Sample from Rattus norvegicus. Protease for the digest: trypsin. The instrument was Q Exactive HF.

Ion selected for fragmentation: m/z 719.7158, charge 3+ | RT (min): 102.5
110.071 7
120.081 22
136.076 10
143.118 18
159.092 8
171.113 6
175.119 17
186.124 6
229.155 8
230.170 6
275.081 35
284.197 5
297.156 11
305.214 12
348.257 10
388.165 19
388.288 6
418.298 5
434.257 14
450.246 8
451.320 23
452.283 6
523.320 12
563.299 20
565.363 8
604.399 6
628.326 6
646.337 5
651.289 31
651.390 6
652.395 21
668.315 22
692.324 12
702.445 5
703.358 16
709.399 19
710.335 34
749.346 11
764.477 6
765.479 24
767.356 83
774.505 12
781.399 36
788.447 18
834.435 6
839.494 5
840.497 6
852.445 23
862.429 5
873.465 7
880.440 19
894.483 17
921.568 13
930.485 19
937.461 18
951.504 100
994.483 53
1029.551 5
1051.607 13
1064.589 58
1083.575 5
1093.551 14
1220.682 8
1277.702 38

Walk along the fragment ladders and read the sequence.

A precursor at m/z 719.7158 with charge 3+ means a neutral mass of 2156.126 Da.

y ions read from the C-terminal end; the starting point is water plus a proton (19.018):
y1 175.119: +156.101 = R
y3 450.246: +275.127 = tentatively F + Q, order unknown
y? 668.315: +218.069 = tentatively A + M(+15.99), or M + S, order unknown
y? 781.399: +113.084 = L/I
y? 894.483: +113.084 = L/I
y? 951.504: +57.021 = G
y? 1064.589: +113.085 = L/I
y? 1220.682: +156.093 = tentatively R, or G + V, order unknown
y? 1277.702: +57.020 = G
Spacing between the final y ion and MH+: 879.43 = an unresolved gap

In the b series, reading runs from the N-terminus and begins at a proton (1.007):
b1 434.257: +433.250 = E with the terminal +304.21
b2 563.299: +129.042 = E
b3 710.335: +147.036 = M(+15.99)
b4 767.356: +57.021 = G
b5 880.440: +113.084 = L/I
b6 937.461: +57.021 = G
b7 994.483: +57.022 = G
b8 1093.551: +99.068 = V

That gives [+304.2071]-EEM[+15.9949]GLGGVLGLL[218.069 Da][275.127 Da]R; these steps do not settle the rest. L stands for leucine or isoleucine, which have the same mass.

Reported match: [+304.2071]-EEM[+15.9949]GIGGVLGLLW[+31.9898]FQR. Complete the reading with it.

- W[+31.9898]: calculated 218.069, observed 218.069
- FQ: calculated 275.127, observed 275.127
Its calculated mass is 2156.126 Da, and the precursor gives 2156.126.

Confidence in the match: very likely
Ions assigned:
* 120.08 = immonium F
* 143.12 = internal GI-CO
* 159.09 = immonium W
* 171.11 = internal GI
* 175.12 = y1+
* 284.20 = internal LGL
* 305.21 = cleaved tag
* 434.26 = b1+
* 450.25 = y3+
* 563.30 = b2+
* 646.34 = b3-CH4SO+
* 651.29 = y4-NH3+
* 668.32 = y4+
* 692.32 = b3-H2O+
* 703.36 = b4-CH4SO+
* 710.34 = b3+
* 749.35 = b4-H2O+
* 767.36 = b4+
* 781.40 = y5+
* 852.45 = a5+
* 873.47 = b6-CH4SO+
* 880.44 = b5+
* 894.48 = y6+
* 930.49 = b7-CH4SO+
* 937.46 = b6+
* 951.50 = y7+
* 994.48 = b7+
* 1029.55 = b8-CH4SO+
* 1064.59 = y8+
* 1093.55 = b8+
* 1220.68 = y10+
* 1277.70 = y11+